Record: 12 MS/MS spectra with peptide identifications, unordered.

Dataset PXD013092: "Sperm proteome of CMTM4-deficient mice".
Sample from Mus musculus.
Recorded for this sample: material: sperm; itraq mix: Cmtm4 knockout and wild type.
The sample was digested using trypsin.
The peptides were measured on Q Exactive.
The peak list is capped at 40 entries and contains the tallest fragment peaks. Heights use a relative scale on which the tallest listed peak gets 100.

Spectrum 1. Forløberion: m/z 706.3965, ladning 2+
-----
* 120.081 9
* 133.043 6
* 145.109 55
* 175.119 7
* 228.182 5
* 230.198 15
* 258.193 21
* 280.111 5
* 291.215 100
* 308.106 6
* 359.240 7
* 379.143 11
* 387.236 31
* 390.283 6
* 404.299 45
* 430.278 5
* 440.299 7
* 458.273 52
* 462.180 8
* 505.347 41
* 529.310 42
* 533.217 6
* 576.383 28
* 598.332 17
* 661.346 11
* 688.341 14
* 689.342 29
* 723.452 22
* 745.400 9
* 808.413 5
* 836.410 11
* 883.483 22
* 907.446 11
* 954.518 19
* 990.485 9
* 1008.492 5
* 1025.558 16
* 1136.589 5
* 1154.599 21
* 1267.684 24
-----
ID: [iTRAQ4plex]-IEAAC[Carbamidomethyl]FATIK[iTRAQ4plex] - almost certain
PTMs: an iTRAQ 4-plex tag on the N-terminus, carbamidomethylation on C5 and an iTRAQ 4-plex tag on K10 | Monoisotopic mass: 1410.7785 Da | Species: Mus musculus
What each peak is: {"y1": 291.22, "y2": 404.30, "y3": 505.35, "y4": 576.38, "y5": 723.45, "y6": 883.48, "y7": 954.52, "y8": 1025.56, "y9": 1154.60, "b1": 258.19, "b2": 387.24, "b3": 458.27, "b4": 529.31, "b5": 689.34, "b6": 836.41, "b7": 907.45, "b8": 1008.49, "y9-H2O": 1136.59, "b8-H2O": 990.49, "a1": 230.20, "a2": 359.24, "a3": 430.28, "a5": 661.35, "a6": 808.41, "internal C[Carbamidomethyl]F-CO": 280.11, "internal C[Carbamidomethyl]F": 308.11, "internal AC[Carbamidomethyl]F": 379.14, "F immonium": 120.08, "C(cam) immonium": 133.04, "tag ion": 145.11}

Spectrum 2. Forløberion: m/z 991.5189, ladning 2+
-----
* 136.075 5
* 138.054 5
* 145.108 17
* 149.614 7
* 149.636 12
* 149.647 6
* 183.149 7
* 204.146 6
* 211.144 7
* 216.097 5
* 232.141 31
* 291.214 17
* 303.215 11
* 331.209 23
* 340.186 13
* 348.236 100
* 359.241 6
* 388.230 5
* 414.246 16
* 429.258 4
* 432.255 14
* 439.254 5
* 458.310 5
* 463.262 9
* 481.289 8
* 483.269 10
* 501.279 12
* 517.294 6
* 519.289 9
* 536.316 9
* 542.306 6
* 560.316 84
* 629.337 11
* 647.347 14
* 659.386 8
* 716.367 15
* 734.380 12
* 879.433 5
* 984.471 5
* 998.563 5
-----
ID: [iTRAQ4plex]-SVTSQSYSPLEVPDGK[iTRAQ4plex] - almost certain
PTMs: an iTRAQ 4-plex tag on the N-terminus and an iTRAQ 4-plex tag on K16 | Monoisotopic mass: 1981.0248 Da | Species: Mus musculus
What each peak is: {"y1": 291.21, "y2": 348.24, "y3": 463.26, "y4": 560.32, "y5": 659.39, "y8": 998.56, "b1": 232.14, "b2": 331.21, "b3": 432.26, "b4": 519.29, "b5": 647.35, "b6": 734.38, "b8": 984.47, "y4-H2O": 542.31, "b3-H2O": 414.25, "b4-H2O": 501.28, "b5-H2O": 629.34, "b6-H2O": 716.37, "b7-H2O": 879.43, "a1": 204.15, "a2": 303.22, "internal PL-CO": 183.15, "internal PL": 211.14, "internal SQ": 216.10, "internal PLE": 340.19, "internal PLEV": 439.25, "Y immonium": 136.08, "tag ion": 145.11}

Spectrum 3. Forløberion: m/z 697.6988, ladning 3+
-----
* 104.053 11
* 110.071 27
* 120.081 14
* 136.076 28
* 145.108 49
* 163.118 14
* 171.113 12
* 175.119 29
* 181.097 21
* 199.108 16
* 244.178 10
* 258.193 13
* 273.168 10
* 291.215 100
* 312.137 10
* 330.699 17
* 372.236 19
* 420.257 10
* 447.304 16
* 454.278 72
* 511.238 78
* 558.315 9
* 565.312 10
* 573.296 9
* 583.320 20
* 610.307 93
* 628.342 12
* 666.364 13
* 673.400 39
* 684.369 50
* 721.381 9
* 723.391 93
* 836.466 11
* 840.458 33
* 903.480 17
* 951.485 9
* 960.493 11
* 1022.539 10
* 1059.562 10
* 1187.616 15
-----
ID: [iTRAQ4plex]-HNDVIPTMAQGVTEYK[iTRAQ4plex] - almost certain
PTMs: an iTRAQ 4-plex tag on the N-terminus and an iTRAQ 4-plex tag on K16 | Monoisotopic mass: 2090.0710 Da | Species: Mus musculus
What each peak is: {"y1": 291.22, "y2": 454.28, "y3": 583.32, "y4": 684.37, "y6": 840.46, "b3": 511.24, "b4": 610.31, "b5": 723.39, "y3-H2O": 565.31, "y4-H2O": 666.36, "y7-NH3": 951.49, "b7-H2O": 903.48, "internal PT-CO": 171.11, "internal PT-H2O": 181.10, "internal PT": 199.11, "M immonium": 104.05, "H immonium": 110.07, "Y immonium": 136.08, "tag ion": 145.11}

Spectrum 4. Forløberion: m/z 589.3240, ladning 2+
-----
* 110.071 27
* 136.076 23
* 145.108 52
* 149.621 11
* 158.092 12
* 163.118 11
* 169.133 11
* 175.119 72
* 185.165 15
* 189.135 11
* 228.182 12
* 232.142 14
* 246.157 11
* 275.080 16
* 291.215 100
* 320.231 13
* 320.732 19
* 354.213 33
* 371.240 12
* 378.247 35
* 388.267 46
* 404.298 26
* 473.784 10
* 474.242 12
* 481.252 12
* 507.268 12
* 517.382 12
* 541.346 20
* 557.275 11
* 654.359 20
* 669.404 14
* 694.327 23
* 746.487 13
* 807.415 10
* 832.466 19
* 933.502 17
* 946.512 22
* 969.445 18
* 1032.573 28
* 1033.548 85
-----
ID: [iTRAQ4plex]-SNYQGLPVR - almost certain
PTMs: an iTRAQ 4-plex tag on the N-terminus | Monoisotopic mass: 1176.6373 Da | Species: Mus musculus
What each peak is: {"y1": 175.12, "y3": 371.24, "y5": 541.35, "y6": 669.40, "y7": 832.47, "y8": 946.51, "b1": 232.14, "b5": 694.33, "b6": 807.42, "y1-NH3": 158.09, "y3-NH3": 354.21, "a3": 481.25, "Y immonium": 136.08, "tag ion": 145.11}

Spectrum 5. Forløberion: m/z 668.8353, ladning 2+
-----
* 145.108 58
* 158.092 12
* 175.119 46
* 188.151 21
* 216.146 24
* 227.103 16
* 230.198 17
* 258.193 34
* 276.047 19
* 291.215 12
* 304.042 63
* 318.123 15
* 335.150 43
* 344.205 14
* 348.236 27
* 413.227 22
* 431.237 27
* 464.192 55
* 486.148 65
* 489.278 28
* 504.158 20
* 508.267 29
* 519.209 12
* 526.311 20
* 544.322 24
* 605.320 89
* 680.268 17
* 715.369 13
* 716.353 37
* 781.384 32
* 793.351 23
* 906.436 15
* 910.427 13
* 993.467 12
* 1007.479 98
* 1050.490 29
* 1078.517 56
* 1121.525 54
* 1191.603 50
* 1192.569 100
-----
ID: [iTRAQ4plex]-AAGSLLTDEC[Carbamidomethyl]R - almost certain
PTMs: an iTRAQ 4-plex tag on the N-terminus and carbamidomethylation on C10 | Monoisotopic mass: 1335.6574 Da | Species: Mus musculus
What each peak is: {"y1": 175.12, "y2": 335.15, "y3": 464.19, "y5": 680.27, "y6": 793.35, "y7": 906.44, "y8": 993.47, "y9": 1050.49, "y10": 1121.53, "b1": 216.15, "b3": 344.21, "b4": 431.24, "b5": 544.32, "y1-NH3": 158.09, "y2-NH3": 318.12, "b4-H2O": 413.23, "b5-H2O": 526.31, "a1": 188.15, "tag ion": 145.11}

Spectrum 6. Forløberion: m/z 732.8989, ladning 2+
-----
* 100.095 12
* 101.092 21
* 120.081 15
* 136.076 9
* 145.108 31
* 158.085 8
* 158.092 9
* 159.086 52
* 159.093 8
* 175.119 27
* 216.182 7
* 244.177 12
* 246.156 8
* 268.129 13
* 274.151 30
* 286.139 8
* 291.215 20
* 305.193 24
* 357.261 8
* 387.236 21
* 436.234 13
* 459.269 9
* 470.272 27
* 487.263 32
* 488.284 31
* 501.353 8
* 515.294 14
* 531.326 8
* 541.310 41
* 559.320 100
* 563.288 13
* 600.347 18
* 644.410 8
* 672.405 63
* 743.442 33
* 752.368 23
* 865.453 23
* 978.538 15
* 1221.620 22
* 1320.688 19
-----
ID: [iTRAQ4plex]-VNELIATGQYGR - highly likely
PTMs: an iTRAQ 4-plex tag on the N-terminus | Monoisotopic mass: 1463.7854 Da | Species: Mus musculus
What each peak is: {"y1": 175.12, "y7": 752.37, "y8": 865.45, "y9": 978.54, "y11": 1221.62, "b1": 244.18, "b3": 487.26, "b4": 600.35, "y1-NH3": 158.09, "a1": 216.18, "a3": 459.27, "Y immonium": 136.08, "tag ion": 145.11}

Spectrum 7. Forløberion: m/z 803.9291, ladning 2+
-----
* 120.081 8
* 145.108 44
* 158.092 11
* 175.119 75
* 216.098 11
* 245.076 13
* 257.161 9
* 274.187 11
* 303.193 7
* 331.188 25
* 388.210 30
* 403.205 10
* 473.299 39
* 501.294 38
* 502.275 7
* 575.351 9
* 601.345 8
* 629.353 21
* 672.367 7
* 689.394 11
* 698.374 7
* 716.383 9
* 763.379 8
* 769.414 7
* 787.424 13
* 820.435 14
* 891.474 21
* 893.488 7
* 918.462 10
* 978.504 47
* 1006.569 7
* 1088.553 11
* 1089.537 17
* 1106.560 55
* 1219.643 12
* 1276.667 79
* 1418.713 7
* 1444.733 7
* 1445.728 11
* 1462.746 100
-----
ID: [iTRAQ4plex]-WGIQSAMNTSIVR - almost certain
PTMs: an iTRAQ 4-plex tag on the N-terminus | Monoisotopic mass: 1605.8419 Da | Species: Mus musculus
What each peak is: {"y1": 175.12, "y2": 274.19, "y5": 575.35, "y6": 689.39, "y7": 820.44, "y8": 891.47, "y9": 978.50, "y10": 1106.56, "y11": 1219.64, "y12": 1276.67, "b1": 331.19, "b2": 388.21, "b3": 501.29, "b4": 629.35, "b5": 716.38, "b6": 787.42, "b7": 918.46, "y1-NH3": 158.09, "y2-NH3": 257.16, "y6-NH3": 672.37, "y10-H2O": 1088.55, "y10-NH3": 1089.54, "b5-H2O": 698.37, "b6-H2O": 769.41, "a1": 303.19, "a3": 473.30, "internal QS": 216.10, "tag ion": 145.11}

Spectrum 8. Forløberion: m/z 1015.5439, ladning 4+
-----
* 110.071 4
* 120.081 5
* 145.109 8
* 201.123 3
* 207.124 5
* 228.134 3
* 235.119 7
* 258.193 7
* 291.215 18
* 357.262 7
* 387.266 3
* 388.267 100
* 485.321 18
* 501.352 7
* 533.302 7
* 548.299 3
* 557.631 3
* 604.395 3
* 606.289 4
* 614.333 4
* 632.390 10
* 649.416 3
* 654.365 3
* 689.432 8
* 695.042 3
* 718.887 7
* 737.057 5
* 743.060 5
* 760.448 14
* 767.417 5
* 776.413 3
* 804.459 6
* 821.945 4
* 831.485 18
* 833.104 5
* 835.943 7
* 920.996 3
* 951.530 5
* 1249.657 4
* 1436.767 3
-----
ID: [iTRAQ4plex]-LVQFQAPHLEEPHLGLESGVGGGVVDLNAFDSTLPK[iTRAQ4plex] - almost certain
PTMs: an iTRAQ 4-plex tag on the N-terminus and an iTRAQ 4-plex tag on K36 | Monoisotopic mass: 4058.1357 Da | Species: Mus musculus
What each peak is: {"y1": 291.22, "y2": 388.27, "y3": 501.35, "y5": 689.43, "y6": 804.46, "y7": 951.53, "b1": 258.19, "b2": 357.26, "b3": 485.32, "b4": 632.39, "b5": 760.45, "b6": 831.49, "b8 2+": 533.30, "b10 2+": 654.37, "b11": 1436.77, "b11 2+": 718.89, "b12 2+": 767.42, "b13 2+": 835.94, "b13 3+": 557.63, "b15 2+": 921.00, "b15 3+": 614.33, "b17 3+": 695.04, "b19 3+": 743.06, "b23 3+": 833.10, "a4": 604.40, "internal PH-CO": 207.12, "internal VQ": 228.13, "internal PH": 235.12, "internal PHLEE": 606.29, "H immonium": 110.07, "F immonium": 120.08, "tag ion": 145.11}

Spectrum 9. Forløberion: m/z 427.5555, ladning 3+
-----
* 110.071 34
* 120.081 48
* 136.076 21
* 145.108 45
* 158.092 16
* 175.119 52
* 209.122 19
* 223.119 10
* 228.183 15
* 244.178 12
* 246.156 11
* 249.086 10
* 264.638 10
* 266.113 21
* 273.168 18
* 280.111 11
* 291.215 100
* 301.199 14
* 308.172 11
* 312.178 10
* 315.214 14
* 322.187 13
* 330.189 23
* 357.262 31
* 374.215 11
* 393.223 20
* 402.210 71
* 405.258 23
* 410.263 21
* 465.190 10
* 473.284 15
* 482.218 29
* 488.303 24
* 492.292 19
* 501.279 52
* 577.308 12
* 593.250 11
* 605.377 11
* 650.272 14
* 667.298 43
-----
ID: [iTRAQ4plex]-QEVLGQC[Carbamidomethyl]FR - almost certain
PTMs: an iTRAQ 4-plex tag on the N-terminus and carbamidomethylation on C7 | Monoisotopic mass: 1279.6465 Da | Species: Mus musculus
What each peak is: {"y1": 175.12, "y2": 322.19, "y3": 482.22, "y5": 667.30, "b1": 273.17, "b2": 402.21, "b3": 501.28, "y1-NH3": 158.09, "y3-NH3": 465.19, "y4-NH3": 593.25, "y5-NH3": 650.27, "a2": 374.22, "a3": 473.28, "F immonium": 120.08, "tag ion": 145.11}

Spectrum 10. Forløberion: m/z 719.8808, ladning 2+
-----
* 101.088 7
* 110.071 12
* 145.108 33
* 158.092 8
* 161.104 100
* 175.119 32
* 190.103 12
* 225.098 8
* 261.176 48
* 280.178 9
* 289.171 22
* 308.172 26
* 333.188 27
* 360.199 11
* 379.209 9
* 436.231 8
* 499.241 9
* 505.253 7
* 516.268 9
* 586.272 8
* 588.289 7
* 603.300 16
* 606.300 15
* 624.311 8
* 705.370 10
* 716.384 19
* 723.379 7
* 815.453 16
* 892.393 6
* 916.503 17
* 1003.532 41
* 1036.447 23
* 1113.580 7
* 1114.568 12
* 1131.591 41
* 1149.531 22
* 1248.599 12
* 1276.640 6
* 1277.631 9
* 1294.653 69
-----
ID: [iTRAQ4plex]-YQSTVISHGFR - almost certain
PTMs: an iTRAQ 4-plex tag on the N-terminus | Monoisotopic mass: 1437.7486 Da | Species: Mus musculus
What each peak is: {"y1": 175.12, "y3": 379.21, "y4": 516.27, "y5": 603.30, "y6": 716.38, "y7": 815.45, "y8": 916.50, "y9": 1003.53, "y10": 1131.59, "b1": 308.17, "b2": 436.23, "b4": 624.31, "b5": 723.38, "y1-NH3": 158.09, "y4-NH3": 499.24, "y5-NH3": 586.27, "y10-H2O": 1113.58, "y10-NH3": 1114.57, "b3-H2O": 505.25, "b4-H2O": 606.30, "b5-H2O": 705.37, "a1": 280.18, "internal SH": 225.10, "H immonium": 110.07, "tag ion": 145.11}

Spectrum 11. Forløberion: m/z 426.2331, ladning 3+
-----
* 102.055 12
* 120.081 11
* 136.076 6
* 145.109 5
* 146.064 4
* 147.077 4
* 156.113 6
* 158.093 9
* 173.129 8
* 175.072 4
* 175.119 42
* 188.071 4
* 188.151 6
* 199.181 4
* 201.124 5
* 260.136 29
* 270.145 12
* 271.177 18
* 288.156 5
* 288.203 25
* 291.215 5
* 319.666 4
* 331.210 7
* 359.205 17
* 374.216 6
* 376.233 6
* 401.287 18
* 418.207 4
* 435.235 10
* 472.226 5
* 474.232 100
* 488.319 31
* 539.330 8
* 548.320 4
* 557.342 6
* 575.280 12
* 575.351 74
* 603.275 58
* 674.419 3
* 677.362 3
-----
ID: [iTRAQ4plex]-DVDEVSSLLR - almost certain
PTMs: an iTRAQ 4-plex tag on the N-terminus | Monoisotopic mass: 1275.6792 Da
What each peak is: {"y1": 175.12, "y2": 288.20, "y3": 401.29, "y4": 488.32, "y5": 575.35, "y6": 674.42, "b1": 260.14, "b2": 359.21, "b3": 474.23, "b4": 603.28, "y1-NH3": 158.09, "y2-NH3": 271.18, "y5-H2O": 557.34, "a2": 331.21, "a4": 575.28, "internal SS-CO": 147.08, "internal SL-CO": 173.13, "internal SS": 175.07, "internal SL": 201.12, "internal SSL-H2O": 270.15, "internal SSL": 288.16, "E immonium": 102.06, "tag ion": 145.11}

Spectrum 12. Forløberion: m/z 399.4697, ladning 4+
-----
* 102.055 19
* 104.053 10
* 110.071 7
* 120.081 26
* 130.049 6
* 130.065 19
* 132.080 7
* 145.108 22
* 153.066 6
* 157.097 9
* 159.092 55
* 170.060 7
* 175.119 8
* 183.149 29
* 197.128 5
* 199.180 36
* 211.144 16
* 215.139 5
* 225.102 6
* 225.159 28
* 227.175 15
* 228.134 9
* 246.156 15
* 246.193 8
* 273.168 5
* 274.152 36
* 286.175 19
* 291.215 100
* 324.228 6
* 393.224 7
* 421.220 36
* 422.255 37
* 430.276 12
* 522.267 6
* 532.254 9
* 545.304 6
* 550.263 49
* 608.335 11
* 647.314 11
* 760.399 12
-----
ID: [iTRAQ4plex]-EFEPLLNWMK[iTRAQ4plex] - almost certain
PTMs: an iTRAQ 4-plex tag on the N-terminus and an iTRAQ 4-plex tag on K10 | Monoisotopic mass: 1593.8469 Da | Species: Mus musculus
What each peak is: {"y1": 291.22, "y2": 422.26, "y3": 608.34, "b1": 274.15, "b2": 421.22, "b3": 550.26, "b4": 647.31, "b5": 760.40, "b3-H2O": 532.25, "a1": 246.16, "a2": 393.22, "a3": 522.27, "internal PL-CO": 183.15, "internal LL-CO": 199.18, "internal PL": 211.14, "internal LL": 227.18, "internal LN": 228.13, "internal PLL": 324.23, "E immonium": 102.06, "M immonium": 104.05, "F immonium": 120.08, "W immonium": 159.09, "tag ion": 145.11}